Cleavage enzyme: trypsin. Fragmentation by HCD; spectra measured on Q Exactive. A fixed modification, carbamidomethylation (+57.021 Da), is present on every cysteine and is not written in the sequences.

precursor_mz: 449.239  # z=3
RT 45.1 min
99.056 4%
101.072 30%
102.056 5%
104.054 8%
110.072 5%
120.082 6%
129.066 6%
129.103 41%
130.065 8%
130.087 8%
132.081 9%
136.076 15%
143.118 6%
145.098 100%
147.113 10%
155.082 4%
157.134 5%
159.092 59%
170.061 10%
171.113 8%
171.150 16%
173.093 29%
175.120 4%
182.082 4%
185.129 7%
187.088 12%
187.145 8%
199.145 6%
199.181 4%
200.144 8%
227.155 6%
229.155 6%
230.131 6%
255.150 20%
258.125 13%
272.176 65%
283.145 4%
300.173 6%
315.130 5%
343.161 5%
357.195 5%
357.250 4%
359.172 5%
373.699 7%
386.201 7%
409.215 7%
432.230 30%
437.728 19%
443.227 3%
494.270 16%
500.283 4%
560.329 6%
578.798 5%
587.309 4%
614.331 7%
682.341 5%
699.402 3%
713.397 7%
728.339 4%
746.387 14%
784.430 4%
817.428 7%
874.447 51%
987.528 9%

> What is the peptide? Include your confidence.
  TAWIGAGEKPGMK: 99%

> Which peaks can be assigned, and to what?
m/z 101.07: int(GA-CO)
m/z 102.06: immonium E
m/z 104.05: immonium M
m/z 129.07: int(GA)
m/z 129.10: y1-H2O
m/z 130.09: y1-NH3
m/z 143.12: int(IG-CO)
m/z 145.10: a2
m/z 147.11: y1
m/z 155.08: b2-H2O
m/z 159.09: immonium W
m/z 171.11: int(IG)
m/z 173.09: b2
m/z 230.13: int(AW-CO)
m/z 258.13: int(AW)
m/z 272.18: int(WI-CO)
m/z 300.17: int(WI)
m/z 315.13: int(GAGE)
m/z 357.20: int(WIG)
m/z 359.17: b3
m/z 373.70: y7²⁺
m/z 409.22: y8²⁺
m/z 432.23: y4
m/z 437.73: y9²⁺
m/z 494.27: y10²⁺
m/z 560.33: y5
m/z 578.80: y11-NH3²⁺
m/z 587.31: y11²⁺
m/z 746.39: y7
m/z 817.43: y8
m/z 874.45: y9
m/z 987.53: y10

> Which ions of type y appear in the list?
y1, y4, y5, y7, y8, y9, y10 and y11.

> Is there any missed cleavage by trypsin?
Count: 0.

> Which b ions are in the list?
b2 and b3.